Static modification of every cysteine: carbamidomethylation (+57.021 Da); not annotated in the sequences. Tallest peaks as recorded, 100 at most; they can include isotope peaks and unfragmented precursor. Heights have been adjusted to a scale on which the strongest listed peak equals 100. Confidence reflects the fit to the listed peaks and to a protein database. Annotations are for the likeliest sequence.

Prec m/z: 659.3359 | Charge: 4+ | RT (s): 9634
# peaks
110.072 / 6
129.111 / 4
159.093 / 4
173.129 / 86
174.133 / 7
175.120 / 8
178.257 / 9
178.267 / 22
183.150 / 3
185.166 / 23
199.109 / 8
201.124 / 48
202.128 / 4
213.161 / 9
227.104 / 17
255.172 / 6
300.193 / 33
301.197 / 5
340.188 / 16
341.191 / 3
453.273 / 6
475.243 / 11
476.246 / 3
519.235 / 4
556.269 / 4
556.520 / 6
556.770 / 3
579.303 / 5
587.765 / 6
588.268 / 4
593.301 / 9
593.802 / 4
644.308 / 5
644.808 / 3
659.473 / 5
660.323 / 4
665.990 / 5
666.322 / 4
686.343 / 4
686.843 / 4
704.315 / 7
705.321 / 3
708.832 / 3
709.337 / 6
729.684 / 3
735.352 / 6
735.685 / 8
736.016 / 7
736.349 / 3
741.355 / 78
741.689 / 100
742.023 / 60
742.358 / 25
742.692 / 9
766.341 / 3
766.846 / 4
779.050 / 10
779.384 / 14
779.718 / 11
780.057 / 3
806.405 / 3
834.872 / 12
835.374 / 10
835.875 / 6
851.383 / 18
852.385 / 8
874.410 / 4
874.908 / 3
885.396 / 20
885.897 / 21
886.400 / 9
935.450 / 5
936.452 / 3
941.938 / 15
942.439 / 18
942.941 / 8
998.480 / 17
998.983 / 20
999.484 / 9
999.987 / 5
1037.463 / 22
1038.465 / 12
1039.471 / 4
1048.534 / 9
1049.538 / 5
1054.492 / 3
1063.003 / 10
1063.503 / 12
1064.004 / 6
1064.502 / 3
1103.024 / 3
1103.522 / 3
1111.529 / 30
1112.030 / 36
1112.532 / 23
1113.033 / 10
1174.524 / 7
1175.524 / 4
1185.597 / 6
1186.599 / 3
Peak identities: 110.072 is H immonium, 159.093 is W immonium, 173.129 is a2, 174.133 is a2+i, 175.120 is y1, 185.166 is internal LV-CO, 199.109 is internal PE-CO, 201.124 is b2, 202.128 is b2+i, 213.161 is internal LV, 227.104 is internal PE, 300.193 is b3, 301.197 is b3+i, 340.188 is internal IPE, 341.191 is internal IPE+i, 453.273 is internal IPEL, 475.243 is y3, 476.246 is y3+i, 519.235 is y7^2, 587.765 is y8^2, 588.268 is y8^2+i, 644.308 is y9^2, 644.808 is y9^2+i, 665.990 is y15^3, 666.322 is y15^3+i, 704.315 is y5, 705.321 is y5+i, 708.832 is y10^2, 741.355 is y17^3, 741.689 is y17^3+i, 742.023 is y17^3+2i, 742.358 is y17^3+3i, 766.341 is y11^2, 766.846 is y11^2+i, 779.050 is y18^3, 779.384 is y18^3+i, 779.718 is y18^3+2i, 780.057 is y18^3+3i, 834.872 is y12^2, 835.374 is y12^2+i, 835.875 is y12^2+2i, 851.383 is y6, 852.385 is y6+i, 885.396 is y13^2, 885.897 is y13^2+i, 886.400 is y13^2+2i, 941.938 is y14^2, 942.439 is y14^2+i, 942.941 is y14^2+2i, 998.480 is y15^2, 998.983 is y15^2+i, 999.484 is y15^2+2i, 999.987 is y15^2+3i, 1037.463 is y7, 1038.465 is y7+i, 1039.471 is y7+2i, 1054.492 is y16-NH3^2, 1063.003 is y16^2, 1063.503 is y16^2+i, 1064.004 is y16^2+2i, 1064.502 is y16^2+3i, 1111.529 is y17^2, 1112.030 is y17^2+i, 1112.532 is y17^2+2i, 1113.033 is y17^2+3i, 1174.524 is y8, 1175.524 is y8+i
Ranking:
1. SLVIPELLTHDELHWFNDYHR (99%)
Modifications: none | Formula: C122H176N32O34 | Monoisotopic mass: 2633.3027 Da | Mass error: +4.5 ppm | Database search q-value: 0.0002 | Protein match: Probable aminopeptidase P protein (RHE_CH02827, Q2K6E1) | Protein positions: 580-600 | Taxon: Rhizobium etli

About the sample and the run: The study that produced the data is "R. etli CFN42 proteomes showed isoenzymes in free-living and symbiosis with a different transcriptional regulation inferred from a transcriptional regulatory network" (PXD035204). Sample: Rhizobium etli CFN 42. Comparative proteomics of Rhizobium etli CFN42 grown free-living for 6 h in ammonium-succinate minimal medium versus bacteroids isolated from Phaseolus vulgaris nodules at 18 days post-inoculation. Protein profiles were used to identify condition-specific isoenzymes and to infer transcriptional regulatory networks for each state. Cleavage enzyme: trypsin. The peptide ions were fragmented by HCD; the mass spectrometer was LTQ.